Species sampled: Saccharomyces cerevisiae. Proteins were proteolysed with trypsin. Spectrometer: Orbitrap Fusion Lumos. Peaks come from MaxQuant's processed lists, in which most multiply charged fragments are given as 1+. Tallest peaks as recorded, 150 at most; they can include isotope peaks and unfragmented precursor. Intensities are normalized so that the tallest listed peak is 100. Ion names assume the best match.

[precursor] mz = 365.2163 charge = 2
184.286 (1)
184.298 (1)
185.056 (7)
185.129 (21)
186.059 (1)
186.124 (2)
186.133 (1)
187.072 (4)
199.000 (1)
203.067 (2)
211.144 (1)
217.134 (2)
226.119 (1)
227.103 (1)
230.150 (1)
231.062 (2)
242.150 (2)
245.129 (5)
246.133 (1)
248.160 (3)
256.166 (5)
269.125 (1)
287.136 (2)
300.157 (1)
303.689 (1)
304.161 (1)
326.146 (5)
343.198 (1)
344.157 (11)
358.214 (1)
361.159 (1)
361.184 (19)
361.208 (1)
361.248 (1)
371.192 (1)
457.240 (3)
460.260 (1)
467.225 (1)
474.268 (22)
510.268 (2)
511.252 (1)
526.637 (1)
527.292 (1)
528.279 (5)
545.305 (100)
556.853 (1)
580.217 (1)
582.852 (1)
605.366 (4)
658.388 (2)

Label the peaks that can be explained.
y2+	304.16
y3+	361.18
y4+	474.27
y5+	545.31
y6+	658.39
b2+	185.13
b3+	256.17
y2-NH3+	287.14
y3-NH3+	344.16
y4-NH3+	457.24
y5-H2O+	527.29
y5-NH3+	528.28
int GE	187.07
int ALG	242.15
int LGE	300.16
int ALGE	371.19
b2+ 13C	186.13

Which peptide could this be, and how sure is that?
{"AIALGER": "near certain"}

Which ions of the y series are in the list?
y2, y3, y4, y5 and y6.

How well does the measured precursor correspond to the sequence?
Referenced to the computed m/z of 365.2163, the error is -0.1 ppm.

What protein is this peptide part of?
Urea amidolyase (DUR1,2, P32528), residues 851 to 857.

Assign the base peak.
The ion at m/z 545.305 is y5+, corresponding to the last 5 residues (ALGER), charge 1+.